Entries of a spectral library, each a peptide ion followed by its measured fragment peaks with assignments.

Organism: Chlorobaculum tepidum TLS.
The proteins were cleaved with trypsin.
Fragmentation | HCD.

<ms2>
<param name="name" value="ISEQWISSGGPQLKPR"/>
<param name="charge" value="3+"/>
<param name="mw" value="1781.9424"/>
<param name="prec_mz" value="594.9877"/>
<moz>183.11 185.13 187.09 189.09 199.07 201.12 217.08 226.12 240.10 241.08 251.10 255.15 258.11 270.12 272.17 279.10 287.15 295.17 297.13 298.12 300.16 300.17 312.16 315.15 327.13 345.14 347.19 362.17 369.73 398.25 400.27 426.18 426.76 435.22 444.19 458.22 470.27 479.27 503.22 513.35 513.79 531.22 570.33 616.31 627.31 641.41 644.30 654.85 663.37 718.39 718.89 727.40 738.46 791.92 795.48 826.93 835.44 852.50 939.54 1008.56 1009.54 1026.57 1139.65 1325.73</moz>
<i>0.115 0.124 0.033 0.051 0.038 0.125 0.099 0.038 0.077 0.027 0.201 0.061 0.122 0.041 0.406 0.112 0.066 0.108 0.031 0.032 0.347 0.036 0.096 0.053 0.032 0.188 0.045 0.031 0.111 0.060 0.157 0.076 0.102 0.070 0.044 0.048 0.176 0.043 0.027 0.107 0.448 0.101 0.232 0.028 0.028 0.037 0.063 0.032 0.152 0.075 0.116 0.057 0.118 0.053 0.134 0.036 0.159 0.225 0.269 0.027 0.047 1.000 0.300 0.087</i>
<assignment>"b2-H2O" "" "" "internal-SE-CO" "internal-SE-H2O" "b2" "internal-SE" "internal-PQ" "internal-EQ-H2O" "" "" "y2-NH3" "internal-EQ" "" "y2" "" "internal-QW-CO" "" "" "" "" "internal-WI" "b3-H2O" "internal-QW" "internal-SEQ-H2O" "internal-SEQ" "" "" "y6²⁺" "y7²⁺" "y3" "internal-EQW-H2O" "y8²⁺" "" "internal-EQW" "b4" "y9²⁺" "" "" "y4" "y10²⁺" "internal-SEQW" "y11²⁺" "a5" "" "y5" "b5" "y12-NH3²⁺" "y12²⁺" "y13-H2O²⁺" "y13-NH3²⁺" "y13²⁺" "y6" "y14²⁺" "y7" "y15-NH3²⁺" "y15²⁺" "y8" "y9" "y10-H2O" "y10-NH3" "y10" "y11" "y12"</assignment>
</ms2>
Certainty: very strong

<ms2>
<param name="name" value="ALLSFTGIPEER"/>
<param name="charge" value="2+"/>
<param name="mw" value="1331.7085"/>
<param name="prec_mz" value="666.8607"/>
<moz>183.15 185.13 185.16 197.13 200.14 201.12 207.11 213.16 215.14 223.11 226.12 227.10 229.12 233.16 242.15 243.13 249.07 249.12 253.19 258.16 261.16 263.07 268.17 288.13 297.16 298.21 304.16 306.14 322.15 330.18 367.23 376.19 378.10 385.24 401.22 488.25 491.22 513.23 530.26 559.29 604.31 643.34 700.36 706.41 727.37 744.46 790.38 800.35 801.41 840.46 864.35 930.47 937.45 948.48 954.60 975.50 1017.50 1035.51 1107.56 1122.56 1125.52 1130.58 1148.60 1195.65</moz>
<i>0.075 0.448 0.146 0.036 0.038 0.257 0.053 0.061 0.062 0.037 0.092 0.053 0.079 0.089 0.051 0.091 0.054 0.038 0.050 0.047 0.047 0.056 0.145 0.063 0.074 0.098 0.200 0.036 0.037 0.048 0.058 0.138 0.043 0.051 0.050 0.037 0.073 0.205 0.663 0.044 0.132 0.104 0.527 0.079 0.052 0.040 0.210 0.069 0.651 0.051 0.076 0.043 0.410 0.453 0.064 0.044 0.066 1.000 0.088 0.037 0.045 0.064 0.287 0.073</i>
<assignment>"" "b2" "" "" "" "internal-LS" "" "" "" "" "" "internal-PE" "" "" "" "" "" "internal-FT" "" "" "" "" "internal-GIP" "internal-FTG-H2O" "" "b3" "y2" "internal-FTG" "" "" "b4-H2O" "" "" "b4" "" "" "" "y4-NH3" "y4" "" "" "y5" "y6" "" "" "" "" "" "y7" "" "" "y8-H2O" "" "y8" "" "" "y9-H2O" "y9" "" "" "" "y10-H2O" "y10" ""</assignment>
</ms2>
Certainty: very strong

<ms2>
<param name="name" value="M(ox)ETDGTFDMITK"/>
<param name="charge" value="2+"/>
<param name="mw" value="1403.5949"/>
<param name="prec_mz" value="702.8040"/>
<moz>185.06 185.09 195.08 200.14 201.12 203.07 213.09 215.14 226.08 230.15 234.13 243.13 244.09 248.16 249.09 257.16 259.07 274.19 277.08 288.15 289.13 290.81 314.13 316.15 357.18 358.16 361.25 368.19 374.31 403.23 423.27 427.18 445.19 472.28 492.28 514.22 532.27 540.87 542.21 559.24 601.23 607.31 623.31 631.34 670.75 670.86 675.06 731.35 732.39 750.27 754.38 827.46 845.47 847.43 912.45 934.46 942.49 959.51 1001.88 1027.47 1070.55 1071.53 1088.56 1128.53</moz>
<i>0.053 0.076 0.041 0.063 0.134 0.187 0.099 0.102 0.047 0.056 0.048 0.107 0.079 0.213 0.142 0.045 0.087 0.255 0.139 0.060 0.083 0.038 0.048 0.145 0.117 0.060 0.046 0.055 0.038 0.111 0.045 0.049 0.066 0.051 0.085 0.065 0.197 0.043 0.072 0.061 0.042 0.067 0.037 0.220 0.048 0.050 0.038 0.051 1.000 0.065 0.090 0.044 0.246 0.047 0.113 0.095 0.098 0.511 0.046 0.067 0.066 0.140 0.449 0.244</i>
<assignment>"" "" "" "" "" "" "b2-CH4SO" "" "" "y2-H2O" "" "" "" "y2" "a2" "" "b2-H2O" "" "b2" "" "" "" "b3-CH4SO" "" "" "" "y3" "" "" "" "" "" "" "" "y4" "" "" "" "" "" "" "y5" "" "" "" "" "" "" "" "" "y6" "" "" "" "y8" "" "" "" "" "y9" "" "" "" "y10"</assignment>
</ms2>
Certainty: very strong

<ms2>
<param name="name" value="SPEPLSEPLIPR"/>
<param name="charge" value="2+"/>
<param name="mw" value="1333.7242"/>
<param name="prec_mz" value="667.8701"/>
<moz>183.15 185.09 187.14 197.13 199.11 201.12 202.17 209.09 210.35 210.57 211.14 213.09 227.10 255.15 258.14 272.17 280.17 284.17 286.14 286.79 296.12 298.18 309.86 314.13 317.99 337.55 367.14 371.23 374.14 409.21 427.22 496.28 511.31 524.27 526.85 595.39 605.11 611.31 645.32 659.35 698.32 724.44 787.40 806.85 811.47 820.57 900.49 924.55 944.89 1021.60 1031.03 1150.65 1165.20</moz>
<i>0.309 0.366 0.104 0.046 0.063 0.078 0.033 0.039 0.027 0.032 0.194 0.039 0.166 0.041 0.077 0.266 0.047 0.038 0.047 0.036 0.108 0.070 0.036 0.222 0.037 0.037 0.040 0.039 0.044 0.052 0.106 0.043 0.178 0.050 0.040 0.530 0.042 0.037 0.037 0.046 0.041 0.135 0.058 0.039 0.494 0.043 0.047 0.174 0.079 1.000 0.043 0.199 0.041</i>
<assignment>"internal-PL-CO" "b2" "" "" "internal-PE-CO" "internal-LS" "" "internal-PE-H2O" "" "" "internal-PL" "" "internal-PE" "y2-NH3" "" "y2" "internal-PLS-H2O" "" "a3" "" "b3-H2O" "internal-PLS" "" "b3" "" "" "" "" "" "" "internal-EPLS" "a5" "y9²⁺" "b5" "" "y5" "" "b6" "" "" "" "y6" "" "" "y7" "" "" "y8" "" "y9" "" "y10" ""</assignment>
</ms2>
Certainty: very strong

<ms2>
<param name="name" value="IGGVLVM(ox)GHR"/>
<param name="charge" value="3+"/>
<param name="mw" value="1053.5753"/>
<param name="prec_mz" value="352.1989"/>
<moz>183.11 185.16 185.16 186.12 191.93 195.09 213.16 214.12 225.16 226.62 228.13 244.16 252.14 269.22 270.18 276.16 277.14 278.12 282.16 282.18 285.19 286.73 287.11 295.15 299.21 308.16 312.18 317.96 322.19 327.20 342.12 349.20 364.70 369.20 384.18 392.20 417.20 425.21 435.21 452.20 452.24 507.30 508.26 509.26 516.23 533.30 534.28 551.30 615.30 647.36 664.39 670.55 728.39 763.46</moz>
<i>0.058 0.031 0.298 0.047 0.031 0.130 0.086 0.542 0.042 0.040 0.091 0.042 0.053 0.031 0.047 0.069 0.036 0.093 0.036 0.046 0.037 0.029 0.034 0.105 0.105 0.036 0.054 0.030 0.033 0.156 0.039 0.042 0.046 0.378 0.037 0.047 0.046 0.183 0.117 0.043 0.764 0.036 0.051 0.078 0.353 0.035 0.087 1.000 0.346 0.055 0.669 0.037 0.151 0.034</i>
<assignment>"" "" "" "" "" "" "" "internal-GGV" "" "" "b3" "" "" "" "internal-GVL" "y5-CH4SO²⁺" "" "" "" "" "" "" "" "y2-NH3" "a4" "y5²⁺" "y2" "" "" "b4" "internal-M(ox)GH" "" "y6²⁺" "y3" "" "" "" "" "" "" "y4-CH4SO" "" "" "" "y4" "" "" "y5-CH4SO" "y5" "" "y6-CH4SO" "" "y6" "y7-CH4SO"</assignment>
</ms2>
Certainty: very strong